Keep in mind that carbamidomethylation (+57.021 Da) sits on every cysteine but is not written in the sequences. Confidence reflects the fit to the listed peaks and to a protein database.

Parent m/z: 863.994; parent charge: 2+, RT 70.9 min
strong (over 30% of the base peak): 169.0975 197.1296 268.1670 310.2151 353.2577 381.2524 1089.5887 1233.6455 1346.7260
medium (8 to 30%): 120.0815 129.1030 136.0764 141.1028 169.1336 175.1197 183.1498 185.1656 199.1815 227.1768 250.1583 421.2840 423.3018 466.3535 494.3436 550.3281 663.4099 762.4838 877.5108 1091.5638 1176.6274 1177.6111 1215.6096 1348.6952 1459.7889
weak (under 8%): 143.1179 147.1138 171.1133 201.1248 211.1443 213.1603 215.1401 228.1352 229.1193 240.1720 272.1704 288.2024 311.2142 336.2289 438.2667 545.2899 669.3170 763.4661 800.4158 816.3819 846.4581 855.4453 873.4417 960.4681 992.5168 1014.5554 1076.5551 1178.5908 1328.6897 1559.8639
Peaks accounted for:
120.0815 → imm. F
141.1028 → a2
143.1179 → y1-H2O
169.0975 → b2
169.1336 → int. PV-CO
171.1133 → int. LG
185.1656 → int. VI-CO
197.1296 → int. PV
199.1815 → int. IL-CO
213.1603 → int. VI
227.1768 → int. IL
240.1720 → a3
250.1583 → b3-H2O
268.1670 → b3
310.2151 → int. PVI
353.2577 → a4
381.2524 → b4
421.2840 → y3
423.3018 → int. PVIL
494.3436 → b5
545.2899 → y9^2
550.3281 → y4
663.4099 → y5
669.3170 → int. PDDVLE
762.4838 → y6
877.5108 → y7
1089.5887 → y9
1176.6274 → y10
1233.6455 → y11
1346.7260 → y12
1459.7889 → y13
Peptide call: APVILGSPDDVLEFLK(me)
Chance of being right: 25%
Alternatives: APVILGSPDDVLE(me)FLK - 10%
Positional isomers that this scan does not fully resolve.

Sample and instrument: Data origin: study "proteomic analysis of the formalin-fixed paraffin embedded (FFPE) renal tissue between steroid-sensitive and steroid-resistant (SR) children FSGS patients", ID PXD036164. The sample was sourced from Homo sapiens. The digest was prepared with trypsin. The instrument was Q Exactive HF, and the fragmentation method was HCD.